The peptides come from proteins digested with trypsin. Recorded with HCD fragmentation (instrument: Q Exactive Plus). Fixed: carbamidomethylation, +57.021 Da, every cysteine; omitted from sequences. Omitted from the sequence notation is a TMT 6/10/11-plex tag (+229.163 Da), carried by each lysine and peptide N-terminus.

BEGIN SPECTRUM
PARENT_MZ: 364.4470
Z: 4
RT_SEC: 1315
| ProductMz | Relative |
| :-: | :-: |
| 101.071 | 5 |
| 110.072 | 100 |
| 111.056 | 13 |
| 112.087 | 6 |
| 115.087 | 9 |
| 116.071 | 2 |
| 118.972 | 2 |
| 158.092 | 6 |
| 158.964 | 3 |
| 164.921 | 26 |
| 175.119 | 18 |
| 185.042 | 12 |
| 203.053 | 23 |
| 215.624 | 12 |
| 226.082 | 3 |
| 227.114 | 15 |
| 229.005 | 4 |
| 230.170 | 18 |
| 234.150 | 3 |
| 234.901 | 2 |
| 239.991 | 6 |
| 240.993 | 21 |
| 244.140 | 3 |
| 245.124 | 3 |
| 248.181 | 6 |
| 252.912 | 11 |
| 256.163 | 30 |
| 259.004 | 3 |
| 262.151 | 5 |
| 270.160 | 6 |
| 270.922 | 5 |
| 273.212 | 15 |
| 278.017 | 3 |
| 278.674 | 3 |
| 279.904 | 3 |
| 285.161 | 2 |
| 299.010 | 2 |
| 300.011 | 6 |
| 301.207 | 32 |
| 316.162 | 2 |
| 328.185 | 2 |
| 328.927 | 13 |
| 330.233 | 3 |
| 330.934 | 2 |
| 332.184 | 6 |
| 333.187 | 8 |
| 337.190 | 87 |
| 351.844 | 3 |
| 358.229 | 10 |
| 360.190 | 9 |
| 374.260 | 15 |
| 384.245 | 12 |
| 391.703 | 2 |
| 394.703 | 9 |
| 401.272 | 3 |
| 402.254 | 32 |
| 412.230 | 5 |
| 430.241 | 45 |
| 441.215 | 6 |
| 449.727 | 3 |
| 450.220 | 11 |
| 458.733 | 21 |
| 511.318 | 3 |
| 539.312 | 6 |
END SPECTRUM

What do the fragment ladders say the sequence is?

The neutral mass calculated from the precursor m/z 364.4470 and charge 4+ is 1453.759 Da.

y ladder, read from the C-terminal end, beginning with water plus a proton (19.018):
y1 175.119: +156.101 = R
y2 262.151: +87.032 = S
y3 333.187: +71.036 = A
y4 430.241: +97.054 = P
Mass difference, last y ion to MH+: 1024.53 = a gap of unknown composition

b series from the N-terminal end, starting value H+ (1.007):
b1 301.207: +300.200 = A with the terminal +229.16
b2 402.254: +101.047 = T
b3 539.312: +137.058 = H

Given the precursor mass, the b ion at 539.312 and the y ion at 430.241 break bonds that are 486.22 apart: a gap of unknown composition

What the steps support is ATH(486.22 Da)PASR; they leave the rest open.

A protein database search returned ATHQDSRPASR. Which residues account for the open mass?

486.22 = QDSR (calculated 486.219)
Total: 1453.759 Da calculated, 1453.759 Da from the precursor.

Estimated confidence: 0.99
Peak labels:
ion	m/z
Imm-Q	101.071
Imm-H	110.072
Imm-R-NH3	112.087
y1-NH3	158.092
y1	175.119
y4++	215.624
cleaved tag	230.170
y2-H2O	244.140
y2-NH3	245.124
y2	262.151
b3++	270.160
a1	273.212
y5-NH3++	285.161
b1	301.207
y3-NH3	316.162
y6-H2O++	328.185
y3	333.187
y6++	337.190
y9+++	351.844
precursor-NH3++++	360.190
a2	374.260
b2-H2O	384.245
b5++	391.703
y7++	394.703
b2	402.254
y4-H2O	412.230
y4	430.241
y8-H2O++	449.727
y8-NH3++	450.220
y8++	458.733
a3	511.318
b3	539.312